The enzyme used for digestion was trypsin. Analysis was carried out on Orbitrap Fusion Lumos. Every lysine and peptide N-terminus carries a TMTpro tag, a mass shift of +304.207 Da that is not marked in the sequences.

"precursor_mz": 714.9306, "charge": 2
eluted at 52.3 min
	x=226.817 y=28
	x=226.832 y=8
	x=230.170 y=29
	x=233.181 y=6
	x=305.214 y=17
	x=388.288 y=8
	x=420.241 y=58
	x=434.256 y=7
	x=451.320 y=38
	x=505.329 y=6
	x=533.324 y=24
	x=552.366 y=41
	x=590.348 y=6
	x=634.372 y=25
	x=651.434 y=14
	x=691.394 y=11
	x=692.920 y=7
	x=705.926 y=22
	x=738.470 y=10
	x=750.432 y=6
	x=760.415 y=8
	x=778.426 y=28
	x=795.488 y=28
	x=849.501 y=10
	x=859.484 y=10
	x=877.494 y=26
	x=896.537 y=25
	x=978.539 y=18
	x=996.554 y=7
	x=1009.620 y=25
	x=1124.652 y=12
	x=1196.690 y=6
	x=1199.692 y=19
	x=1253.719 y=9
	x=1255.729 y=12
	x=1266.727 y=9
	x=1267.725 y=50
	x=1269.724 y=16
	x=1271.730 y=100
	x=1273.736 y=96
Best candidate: DLTGSVTK
Confidence: confident
Other candidates: -
Formula: C50[13C]14H111N11[15N]4O20; Error: -1.0 ppm; Cleavages seen: 7 of 7; Measured neutral mass: 1427.847 Da; Order not fixed by the main ion series: none
Explained peaks: 305.214 intact tag, 420.241 b1, 451.320 y1, 505.329 a2, 533.324 b2, 552.366 y2, 634.372 b3, 651.434 y3, 691.394 b4, 705.926 precursor-H2O++, 738.470 y4, 750.432 a5, 760.415 b5-H2O, 778.426 b5, 795.488 y5, 849.501 a6, 859.484 b6-H2O, 877.494 b6, 896.537 y6, 978.539 b7, 1009.620 y7